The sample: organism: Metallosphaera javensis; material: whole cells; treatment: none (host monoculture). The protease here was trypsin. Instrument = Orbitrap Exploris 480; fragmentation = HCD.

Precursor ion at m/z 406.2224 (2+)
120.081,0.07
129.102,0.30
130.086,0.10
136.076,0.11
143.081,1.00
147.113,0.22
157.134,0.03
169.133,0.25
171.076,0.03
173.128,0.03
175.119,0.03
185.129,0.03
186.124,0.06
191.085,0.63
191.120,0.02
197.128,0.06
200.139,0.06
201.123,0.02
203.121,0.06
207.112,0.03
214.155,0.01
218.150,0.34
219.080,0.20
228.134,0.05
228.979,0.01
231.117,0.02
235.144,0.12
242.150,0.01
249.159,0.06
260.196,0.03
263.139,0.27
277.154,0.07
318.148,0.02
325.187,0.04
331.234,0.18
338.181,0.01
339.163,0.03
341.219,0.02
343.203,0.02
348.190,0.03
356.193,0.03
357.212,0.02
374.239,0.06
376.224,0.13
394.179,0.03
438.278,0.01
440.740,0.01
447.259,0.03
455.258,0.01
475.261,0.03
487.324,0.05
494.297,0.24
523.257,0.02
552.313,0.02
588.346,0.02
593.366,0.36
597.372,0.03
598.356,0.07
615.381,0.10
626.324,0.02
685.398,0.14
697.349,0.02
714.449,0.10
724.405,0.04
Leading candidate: SMVYLAK (99%)
Modified residues: none
Molecular formula: C37H62N8O10S
Calculated mass: 810.4310 Da
Share of listed intensity explained: 48%
Stretches of unproven order: none
Fragment annotation: y1-H2O+ = 129.10; y1-NH3+ = 130.09; imm Y = 136.08; y1+ = 147.11; a2+ = 191.09; y2-H2O+ = 200.14; y2-NH3+ = 201.12; y2+ = 218.15; b2+ = 219.08; b3+ = 318.15; y3+ = 331.23; int(VYL) = 376.22; int(MVY) = 394.18; int(VYLA) = 447.26; y4+ = 494.30; y5+ = 593.37; y6+ = 724.41
Likely also present: LSFGKPIGTAAR [z=3] - y1+ = 175.12; b3+ = 348.19; y5+ = 475.26; y6+ = 588.35; y7+ = 685.40